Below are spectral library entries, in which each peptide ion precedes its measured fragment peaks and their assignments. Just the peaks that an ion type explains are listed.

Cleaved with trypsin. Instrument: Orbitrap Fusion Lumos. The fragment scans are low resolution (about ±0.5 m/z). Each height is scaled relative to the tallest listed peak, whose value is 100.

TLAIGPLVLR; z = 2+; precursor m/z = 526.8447
187.16 33 a2
215.17 22 b2
268.21 5 b3-H2O
286.25 27 b3
387.25 5 y3
597.44 22 y5
654.43 82 y6
767.55 44 y7
838.54 100 y8
How sure: high, 99%

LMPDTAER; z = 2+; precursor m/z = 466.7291
175.12 7 y1
217.17 19 a2
335.82 10 y6-H2O++
344.81 59 y6++
375.26 6 y3
476.29 26 y4
573.39 3 y5-H2O
591.34 21 y5
671.35 4 y6-NH3
688.35 100 y6
How sure: high, 98%

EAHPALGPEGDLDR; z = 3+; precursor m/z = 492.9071
175.12 12 y1
290.22 4 y2
320.26 6 b3-H2O
338.24 21 b3
392.34 21 y7-H2O++
401.40 47 y7++
403.27 21 y3
417.17 4 b4-H2O
429.62 12 y8++
435.23 4 b4
478.31 8 a5
486.41 4 y9++
488.27 17 b5-H2O
506.28 25 b5
518.34 15 y4
561.49 8 y11-H2O++
570.30 10 y11++
575.31 100 y5
591.38 9 a6
601.39 11 b6-H2O
619.38 18 b6
658.36 36 b7-H2O
676.41 95 b7
704.37 62 y6
801.40 13 y7
858.47 9 y8
How sure: high, 99%

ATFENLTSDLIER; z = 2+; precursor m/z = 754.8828
417.35 14 y3
431.32 13 b4-H2O
530.41 22 y4
546.28 22 b5-NH3
563.29 16 b5
595.36 15 y10++
645.35 21 y5
676.27 17 b6
732.48 34 y6
746.02 18 precursor-H2O++
833.49 100 y7
946.60 39 y8
1060.67 65 y9
1189.71 32 y10
1336.77 18 y11
How sure: high, 99%

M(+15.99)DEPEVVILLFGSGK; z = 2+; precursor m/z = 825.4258
263.14 27 b2
392.12 28 b3
495.36 20 y5
608.33 23 y6
721.45 28 y7
798.29 17 b7-H2O
834.58 28 y8
933.64 35 y9
1032.65 21 y10
1161.79 15 y11
1258.78 100 y12
How sure: high, 99%